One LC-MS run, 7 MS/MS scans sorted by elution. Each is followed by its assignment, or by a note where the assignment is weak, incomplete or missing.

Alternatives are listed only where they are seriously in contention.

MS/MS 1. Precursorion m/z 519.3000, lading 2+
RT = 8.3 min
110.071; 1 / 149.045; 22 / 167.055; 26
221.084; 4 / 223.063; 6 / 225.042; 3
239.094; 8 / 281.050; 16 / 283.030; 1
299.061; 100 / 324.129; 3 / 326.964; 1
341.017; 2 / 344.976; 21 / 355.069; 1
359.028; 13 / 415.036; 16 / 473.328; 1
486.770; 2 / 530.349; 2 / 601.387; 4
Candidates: {"EGHIAGPK[+229.1629]": "good, 85%", "none of these": "speculative, 15%"}
Peaks accounted for:
110.071; 1 immonium H / 149.045; 22 unknown / 167.055; 26 unknown
221.084; 4 unknown / 223.063; 6 unknown / 225.042; 3 unknown
239.094; 8 unknown / 281.050; 16 unknown / 283.030; 1 unknown
299.061; 100 unknown / 324.129; 3 b3+ / 326.964; 1 unknown
341.017; 2 unknown / 344.976; 21 unknown / 355.069; 1 unknown
359.028; 13 unknown / 415.036; 16 unknown / 473.328; 1 y2+
486.770; 2 unknown / 530.349; 2 y3+ / 601.387; 4 y4+

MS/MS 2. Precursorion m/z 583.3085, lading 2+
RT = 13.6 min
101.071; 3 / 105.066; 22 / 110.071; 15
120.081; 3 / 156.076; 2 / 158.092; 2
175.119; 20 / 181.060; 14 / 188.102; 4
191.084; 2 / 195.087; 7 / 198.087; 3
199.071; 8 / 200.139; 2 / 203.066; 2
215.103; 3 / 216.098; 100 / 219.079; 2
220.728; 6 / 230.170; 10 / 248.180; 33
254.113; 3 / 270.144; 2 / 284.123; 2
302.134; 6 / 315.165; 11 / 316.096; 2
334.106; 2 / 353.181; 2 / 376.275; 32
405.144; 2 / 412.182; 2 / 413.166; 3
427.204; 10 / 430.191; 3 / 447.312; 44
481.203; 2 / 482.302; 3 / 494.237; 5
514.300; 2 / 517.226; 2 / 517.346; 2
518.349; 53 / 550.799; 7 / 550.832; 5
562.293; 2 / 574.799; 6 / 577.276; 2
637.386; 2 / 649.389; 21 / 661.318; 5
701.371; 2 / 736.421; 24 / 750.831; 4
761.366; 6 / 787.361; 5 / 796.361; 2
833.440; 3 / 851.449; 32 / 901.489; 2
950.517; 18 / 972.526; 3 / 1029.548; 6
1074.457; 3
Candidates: {"SQVDSMAAK[+229.1629]": "firm, 99%"}
Peaks accounted for:
101.071; 3 immonium Q / 105.066; 22 unknown / 110.071; 15 unknown
120.081; 3 unknown / 156.076; 2 unknown / 158.092; 2 unknown
175.119; 20 unknown / 181.060; 14 unknown / 188.102; 4 a2+
191.084; 2 int(SM-CO) / 195.087; 7 unknown / 198.087; 3 b2-H2O+
199.071; 8 b2-NH3+ / 200.139; 2 unknown / 203.066; 2 int(DS)
215.103; 3 int(VD) / 216.098; 100 b2+ / 219.079; 2 int(SM)
220.728; 6 unknown / 230.170; 10 whole tag / 248.180; 33 unknown
254.113; 3 unknown / 270.144; 2 unknown / 284.123; 2 int(VDS-H2O)
302.134; 6 int(VDS) / 315.165; 11 b3+ / 316.096; 2 int(DSM-H2O)
334.106; 2 int(DSM) / 353.181; 2 unknown / 376.275; 32 y1+
405.144; 2 int(DSMA) / 412.182; 2 b4-H2O+ / 413.166; 3 b4-NH3+
427.204; 10 unknown / 430.191; 3 b4+ / 447.312; 44 y2+
481.203; 2 unknown / 482.302; 3 unknown / 494.237; 5 unknown
514.300; 2 unknown / 517.226; 2 b5+ / 517.346; 2 unknown
518.349; 53 y3+ / 550.799; 7 unknown / 550.832; 5 unknown
562.293; 2 unknown / 574.799; 6 precursor-NH3++ / 577.276; 2 unknown
637.386; 2 unknown / 649.389; 21 y4+ / 661.318; 5 unknown
701.371; 2 unknown / 736.421; 24 y5+ / 750.831; 4 unknown
761.366; 6 unknown / 787.361; 5 unknown / 796.361; 2 unknown
833.440; 3 y6-H2O+ / 851.449; 32 y6+ / 901.489; 2 unknown
950.517; 18 y7+ / 972.526; 3 unknown / 1029.548; 6 unknown
1074.457; 3 unknown

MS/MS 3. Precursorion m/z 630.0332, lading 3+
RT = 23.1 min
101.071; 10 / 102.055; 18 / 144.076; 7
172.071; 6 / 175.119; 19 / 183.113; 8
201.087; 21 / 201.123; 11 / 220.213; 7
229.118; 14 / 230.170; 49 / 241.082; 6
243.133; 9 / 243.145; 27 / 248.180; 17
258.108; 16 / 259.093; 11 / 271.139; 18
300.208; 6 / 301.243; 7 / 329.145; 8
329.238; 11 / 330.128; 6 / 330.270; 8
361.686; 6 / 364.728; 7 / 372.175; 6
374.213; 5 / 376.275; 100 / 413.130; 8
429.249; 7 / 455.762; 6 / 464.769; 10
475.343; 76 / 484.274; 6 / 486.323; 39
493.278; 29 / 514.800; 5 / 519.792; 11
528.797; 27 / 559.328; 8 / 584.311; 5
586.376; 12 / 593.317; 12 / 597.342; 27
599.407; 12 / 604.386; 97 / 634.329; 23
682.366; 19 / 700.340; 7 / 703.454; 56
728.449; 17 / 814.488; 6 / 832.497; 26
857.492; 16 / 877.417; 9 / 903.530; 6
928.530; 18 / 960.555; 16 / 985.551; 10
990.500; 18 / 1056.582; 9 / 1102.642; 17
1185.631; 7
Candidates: {"K[+229.1629]QLEEAGAEVEVK[+229.1629]": "firm, 98%"}
Peaks accounted for:
101.071; 10 immonium Q / 102.055; 18 immonium E / 144.076; 7 unknown
172.071; 6 unknown / 175.119; 19 unknown / 183.113; 8 unknown
201.087; 21 int(EA) / 201.123; 11 int(EV-CO) / 220.213; 7 unknown
229.118; 14 int(EV) / 230.170; 49 whole tag / 241.082; 6 int(EE-H2O)
243.133; 9 int(LE) / 243.145; 27 unknown / 248.180; 17 unknown
258.108; 16 int(EAG) / 259.093; 11 int(EE) / 271.139; 18 unknown
300.208; 6 b3++ / 301.243; 7 unknown / 329.145; 8 int(EAGA)
329.238; 11 unknown / 330.128; 6 int(EEA) / 330.270; 8 a1+
361.686; 6 unknown / 364.728; 7 b4++ / 372.175; 6 int(LEE)
374.213; 5 unknown / 376.275; 100 y1+ / 413.130; 8 unknown
429.249; 7 b5++ / 455.762; 6 b6-H2O++ / 464.769; 10 b6++
475.343; 76 y2+ / 484.274; 6 b7-H2O++ / 486.323; 39 b2+
493.278; 29 b7++ / 514.800; 5 unknown / 519.792; 11 b8-H2O++
528.797; 27 b8++ / 559.328; 8 unknown / 584.311; 5 b9-H2O++
586.376; 12 y3-H2O+ / 593.317; 12 b9++ / 597.342; 27 unknown
599.407; 12 b3+ / 604.386; 97 y3+ / 634.329; 23 unknown
682.366; 19 unknown / 700.340; 7 unknown / 703.454; 56 y4+
728.449; 17 b4+ / 814.488; 6 y5-H2O+ / 832.497; 26 y5+
857.492; 16 b5+ / 877.417; 9 unknown / 903.530; 6 y6+
928.530; 18 b6+ / 960.555; 16 y7+ / 985.551; 10 b7+
990.500; 18 unknown / 1056.582; 9 b8+ / 1102.642; 17 unknown
1185.631; 7 b9+

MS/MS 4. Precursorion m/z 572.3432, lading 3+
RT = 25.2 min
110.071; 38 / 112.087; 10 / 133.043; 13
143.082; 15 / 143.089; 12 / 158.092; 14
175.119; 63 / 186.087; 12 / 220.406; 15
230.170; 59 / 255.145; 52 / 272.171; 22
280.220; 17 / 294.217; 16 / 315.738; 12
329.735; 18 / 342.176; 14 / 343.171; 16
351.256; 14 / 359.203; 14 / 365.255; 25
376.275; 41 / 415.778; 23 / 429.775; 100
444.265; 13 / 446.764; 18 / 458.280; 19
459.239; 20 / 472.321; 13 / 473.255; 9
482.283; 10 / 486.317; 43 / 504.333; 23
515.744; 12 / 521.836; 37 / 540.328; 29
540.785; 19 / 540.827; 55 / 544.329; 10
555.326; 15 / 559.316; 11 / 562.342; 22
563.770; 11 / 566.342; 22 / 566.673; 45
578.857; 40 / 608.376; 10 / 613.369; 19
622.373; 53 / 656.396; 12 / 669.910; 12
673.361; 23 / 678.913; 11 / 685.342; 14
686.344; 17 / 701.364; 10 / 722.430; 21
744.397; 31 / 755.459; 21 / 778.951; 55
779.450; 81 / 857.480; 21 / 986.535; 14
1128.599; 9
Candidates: {"[+229.1629]-K[+229.1629]AAEIANSISPR": "good, 90%"}
Peaks accounted for:
110.071; 38 unknown / 112.087; 10 immonium R-NH3 / 133.043; 13 unknown
143.082; 15 int(AA) / 143.089; 12 unknown / 158.092; 14 y1-NH3+
175.119; 63 y1+ / 186.087; 12 int(AN) / 220.406; 15 unknown
230.170; 59 whole tag / 255.145; 52 y2-NH3+ / 272.171; 22 y2+
280.220; 17 unknown / 294.217; 16 b1++ / 315.738; 12 unknown
329.735; 18 b2++ / 342.176; 14 y3-NH3+ / 343.171; 16 unknown
351.256; 14 unknown / 359.203; 14 y3+ / 365.255; 25 b3++
376.275; 41 unknown / 415.778; 23 unknown / 429.775; 100 b4++
444.265; 13 unknown / 446.764; 18 unknown / 458.280; 19 unknown
459.239; 20 unknown / 472.321; 13 unknown / 473.255; 9 unknown
482.283; 10 unknown / 486.317; 43 b5++ / 504.333; 23 unknown
515.744; 12 unknown / 521.836; 37 b6++ / 540.328; 29 unknown
540.785; 19 unknown / 540.827; 55 unknown / 544.329; 10 unknown
555.326; 15 unknown / 559.316; 11 y5+ / 562.342; 22 unknown
563.770; 11 unknown / 566.342; 22 precursor-H2O+++ / 566.673; 45 precursor-NH3+++
578.857; 40 b7++ / 608.376; 10 unknown / 613.369; 19 b8-H2O++
622.373; 53 b8++ / 656.396; 12 unknown / 669.910; 12 b9-H2O++
673.361; 23 y6+ / 678.913; 11 b9++ / 685.342; 14 unknown
686.344; 17 unknown / 701.364; 10 unknown / 722.430; 21 b10++
744.397; 31 y7+ / 755.459; 21 unknown / 778.951; 55 unknown
779.450; 81 unknown / 857.480; 21 y8+ / 986.535; 14 unknown
1128.599; 9 y11+

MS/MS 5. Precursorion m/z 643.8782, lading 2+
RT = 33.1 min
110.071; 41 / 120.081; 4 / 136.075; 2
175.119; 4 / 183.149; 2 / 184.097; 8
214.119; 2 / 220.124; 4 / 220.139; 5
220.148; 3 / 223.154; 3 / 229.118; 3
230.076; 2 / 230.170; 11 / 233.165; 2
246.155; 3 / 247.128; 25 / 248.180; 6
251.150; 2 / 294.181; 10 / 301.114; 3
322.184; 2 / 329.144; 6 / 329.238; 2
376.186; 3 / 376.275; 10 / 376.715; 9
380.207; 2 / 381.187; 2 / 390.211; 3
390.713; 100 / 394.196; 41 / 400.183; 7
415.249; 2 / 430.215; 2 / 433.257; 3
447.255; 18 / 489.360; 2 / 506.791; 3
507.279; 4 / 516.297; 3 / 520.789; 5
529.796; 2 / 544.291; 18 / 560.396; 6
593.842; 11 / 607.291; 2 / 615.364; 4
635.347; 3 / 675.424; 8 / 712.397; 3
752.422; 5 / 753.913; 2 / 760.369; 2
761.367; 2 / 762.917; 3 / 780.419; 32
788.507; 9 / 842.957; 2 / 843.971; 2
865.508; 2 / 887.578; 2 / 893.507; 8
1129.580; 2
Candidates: {"VNDAVIDAIK[+229.1629]": "good, 90%"}
Peaks accounted for:
110.071; 41 unknown / 120.081; 4 unknown / 136.075; 2 unknown
175.119; 4 unknown / 183.149; 2 unknown / 184.097; 8 unknown
214.119; 2 b2+ / 220.124; 4 unknown / 220.139; 5 unknown
220.148; 3 unknown / 223.154; 3 unknown / 229.118; 3 unknown
230.076; 2 unknown / 230.170; 11 whole tag / 233.165; 2 unknown
246.155; 3 unknown / 247.128; 25 unknown / 248.180; 6 unknown
251.150; 2 unknown / 294.181; 10 unknown / 301.114; 3 unknown
322.184; 2 unknown / 329.144; 6 b3+ / 329.238; 2 unknown
376.186; 3 unknown / 376.275; 10 y1+ / 376.715; 9 unknown
380.207; 2 unknown / 381.187; 2 unknown / 390.211; 3 unknown
390.713; 100 unknown / 394.196; 41 unknown / 400.183; 7 b4+
415.249; 2 unknown / 430.215; 2 unknown / 433.257; 3 unknown
447.255; 18 unknown / 489.360; 2 y2+ / 506.791; 3 unknown
507.279; 4 unknown / 516.297; 3 unknown / 520.789; 5 unknown
529.796; 2 unknown / 544.291; 18 unknown / 560.396; 6 y3+
593.842; 11 unknown / 607.291; 2 unknown / 615.364; 4 unknown
635.347; 3 unknown / 675.424; 8 y4+ / 712.397; 3 unknown
752.422; 5 unknown / 753.913; 2 unknown / 760.369; 2 unknown
761.367; 2 unknown / 762.917; 3 unknown / 780.419; 32 unknown
788.507; 9 y5+ / 842.957; 2 unknown / 843.971; 2 unknown
865.508; 2 unknown / 887.578; 2 y6+ / 893.507; 8 unknown
1129.580; 2 unknown

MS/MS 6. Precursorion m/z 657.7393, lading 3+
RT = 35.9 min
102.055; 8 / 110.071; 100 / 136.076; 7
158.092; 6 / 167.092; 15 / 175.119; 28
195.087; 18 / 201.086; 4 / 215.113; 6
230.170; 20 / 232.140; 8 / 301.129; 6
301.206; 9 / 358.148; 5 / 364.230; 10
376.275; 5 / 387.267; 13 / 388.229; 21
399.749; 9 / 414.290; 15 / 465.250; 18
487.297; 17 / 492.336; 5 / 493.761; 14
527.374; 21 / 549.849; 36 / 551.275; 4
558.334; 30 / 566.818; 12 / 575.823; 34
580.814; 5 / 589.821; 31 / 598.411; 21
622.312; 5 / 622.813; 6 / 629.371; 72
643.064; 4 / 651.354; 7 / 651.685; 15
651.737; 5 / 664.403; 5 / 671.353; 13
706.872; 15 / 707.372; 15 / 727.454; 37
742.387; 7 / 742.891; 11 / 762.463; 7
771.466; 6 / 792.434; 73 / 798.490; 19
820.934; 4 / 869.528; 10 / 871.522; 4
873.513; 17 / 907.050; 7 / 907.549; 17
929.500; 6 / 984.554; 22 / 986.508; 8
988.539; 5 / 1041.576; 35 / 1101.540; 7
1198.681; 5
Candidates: {"[+229.1629]-SVK[+229.1629]PIDAGTLTIAAR": "good, 85%", "none of these": "speculative, 15%"}
Peaks accounted for:
102.055; 8 unknown / 110.071; 100 unknown / 136.076; 7 unknown
158.092; 6 y1-NH3+ / 167.092; 15 unknown / 175.119; 28 y1+
195.087; 18 unknown / 201.086; 4 unknown / 215.113; 6 unknown
230.170; 20 whole tag / 232.140; 8 unknown / 301.129; 6 unknown
301.206; 9 unknown / 358.148; 5 unknown / 364.230; 10 y7-H2O++
376.275; 5 unknown / 387.267; 13 b3++ / 388.229; 21 unknown
399.749; 9 unknown / 414.290; 15 unknown / 465.250; 18 unknown
487.297; 17 unknown / 492.336; 5 b5++ / 493.761; 14 unknown
527.374; 21 unknown / 549.849; 36 b6++ / 551.275; 4 unknown
558.334; 30 unknown / 566.818; 12 unknown / 575.823; 34 unknown
580.814; 5 unknown / 589.821; 31 unknown / 598.411; 21 unknown
622.312; 5 unknown / 622.813; 6 unknown / 629.371; 72 unknown
643.064; 4 unknown / 651.354; 7 unknown / 651.685; 15 unknown
651.737; 5 precursor-H2O+++ / 664.403; 5 b9++ / 671.353; 13 unknown
706.872; 15 unknown / 707.372; 15 unknown / 727.454; 37 unknown
742.387; 7 unknown / 742.891; 11 unknown / 762.463; 7 b11-H2O++
771.466; 6 b11++ / 792.434; 73 unknown / 798.490; 19 unknown
820.934; 4 unknown / 869.528; 10 unknown / 871.522; 4 unknown
873.513; 17 y9+ / 907.050; 7 unknown / 907.549; 17 unknown
929.500; 6 unknown / 984.554; 22 unknown / 986.508; 8 unknown
988.539; 5 y10+ / 1041.576; 35 unknown / 1101.540; 7 unknown
1198.681; 5 y12+

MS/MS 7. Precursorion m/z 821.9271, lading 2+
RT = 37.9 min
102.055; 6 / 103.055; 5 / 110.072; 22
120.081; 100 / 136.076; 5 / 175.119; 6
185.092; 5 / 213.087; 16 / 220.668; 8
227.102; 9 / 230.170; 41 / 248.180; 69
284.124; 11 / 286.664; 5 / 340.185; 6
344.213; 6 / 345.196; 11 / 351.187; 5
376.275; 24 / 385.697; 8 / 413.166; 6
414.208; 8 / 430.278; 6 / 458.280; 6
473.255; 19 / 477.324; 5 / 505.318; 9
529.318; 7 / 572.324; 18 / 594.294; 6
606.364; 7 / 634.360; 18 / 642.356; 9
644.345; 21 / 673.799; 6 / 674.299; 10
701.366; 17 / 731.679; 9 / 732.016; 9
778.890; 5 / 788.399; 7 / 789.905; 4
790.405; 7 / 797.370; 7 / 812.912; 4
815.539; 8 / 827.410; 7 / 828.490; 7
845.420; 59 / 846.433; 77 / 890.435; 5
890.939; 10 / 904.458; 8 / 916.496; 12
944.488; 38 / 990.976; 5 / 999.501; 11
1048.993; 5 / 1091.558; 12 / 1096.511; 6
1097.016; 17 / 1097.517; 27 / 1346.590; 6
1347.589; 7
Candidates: {"[+229.1629]-DIAN[+0.9840]MFDETK[+229.1629]": "fair, 75%", "none of these": "speculative, 25%"}
Peaks accounted for:
102.055; 6 immonium E / 103.055; 5 unknown / 110.072; 22 unknown
120.081; 100 immonium F / 136.076; 5 unknown / 175.119; 6 unknown
185.092; 5 unknown / 213.087; 16 unknown / 220.668; 8 unknown
227.102; 9 unknown / 230.170; 41 whole tag / 248.180; 69 unknown
284.124; 11 unknown / 286.664; 5 unknown / 340.185; 6 unknown
344.213; 6 unknown / 345.196; 11 b1+ / 351.187; 5 unknown
376.275; 24 y1+ / 385.697; 8 unknown / 413.166; 6 unknown
414.208; 8 unknown / 430.278; 6 unknown / 458.280; 6 b2+
473.255; 19 unknown / 477.324; 5 y2+ / 505.318; 9 unknown
529.318; 7 b3+ / 572.324; 18 unknown / 594.294; 6 unknown
606.364; 7 y3+ / 634.360; 18 unknown / 642.356; 9 unknown
644.345; 21 b4+ / 673.799; 6 unknown / 674.299; 10 unknown
701.366; 17 unknown / 731.679; 9 unknown / 732.016; 9 unknown
778.890; 5 unknown / 788.399; 7 unknown / 789.905; 4 unknown
790.405; 7 unknown / 797.370; 7 unknown / 812.912; 4 precursor-H2O++
815.539; 8 unknown / 827.410; 7 unknown / 828.490; 7 unknown
845.420; 59 unknown / 846.433; 77 unknown / 890.435; 5 unknown
890.939; 10 unknown / 904.458; 8 unknown / 916.496; 12 unknown
944.488; 38 unknown / 990.976; 5 unknown / 999.501; 11 y6+
1048.993; 5 unknown / 1091.558; 12 unknown / 1096.511; 6 y7-H2O+
1097.016; 17 unknown / 1097.517; 27 unknown / 1346.590; 6 unknown
1347.589; 7 unknown

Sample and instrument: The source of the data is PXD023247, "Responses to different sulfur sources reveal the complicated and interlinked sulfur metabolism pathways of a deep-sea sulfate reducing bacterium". organism=Oceanidesulfovibrio marinus. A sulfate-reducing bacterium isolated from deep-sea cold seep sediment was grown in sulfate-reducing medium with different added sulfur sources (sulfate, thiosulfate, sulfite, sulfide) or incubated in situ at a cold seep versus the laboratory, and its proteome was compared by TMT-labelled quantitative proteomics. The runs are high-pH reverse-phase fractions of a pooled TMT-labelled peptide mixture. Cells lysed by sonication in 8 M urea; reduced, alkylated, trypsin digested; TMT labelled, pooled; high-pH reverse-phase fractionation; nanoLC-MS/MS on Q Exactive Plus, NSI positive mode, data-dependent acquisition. Sample details: run type: fraction series; strain: CS1; material: cells. Proteolysis was carried out with trypsin. MS/MS on Q Exactive Plus, fragmentation by HCD.